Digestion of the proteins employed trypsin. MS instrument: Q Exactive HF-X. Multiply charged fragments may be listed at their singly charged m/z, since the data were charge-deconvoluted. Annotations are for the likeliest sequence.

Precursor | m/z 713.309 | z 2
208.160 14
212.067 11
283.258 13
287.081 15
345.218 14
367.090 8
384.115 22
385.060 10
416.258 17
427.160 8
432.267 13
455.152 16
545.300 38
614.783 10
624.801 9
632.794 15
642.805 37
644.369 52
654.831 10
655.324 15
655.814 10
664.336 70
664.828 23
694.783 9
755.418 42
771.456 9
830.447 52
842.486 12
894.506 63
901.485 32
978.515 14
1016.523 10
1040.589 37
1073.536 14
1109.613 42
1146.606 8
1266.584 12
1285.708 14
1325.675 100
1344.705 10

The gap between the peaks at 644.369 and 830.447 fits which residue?
The match is tryptophan (W): gap 186.078, residue mass 186.079.

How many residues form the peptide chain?
It has 13 residues.

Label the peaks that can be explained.
208.160 [y2], 345.218 [y3], 416.258 [y4], 545.300 [y5], 644.369 [y6], 830.447 [y7], 901.485 [y8], 1016.523 [y9], 1073.536 [y10], 427.160 [b5-H3PO4]

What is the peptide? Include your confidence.
AS(ph)NGDAWVEAHGK(+4) [very strong]

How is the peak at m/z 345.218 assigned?
m/z 345.218, ion y3, the last 3 residues (HGK), charge 1+.

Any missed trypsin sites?
Count: 0.

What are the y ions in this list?
y2, y3, y4, y5, y6, y7, y8, y9 and y10.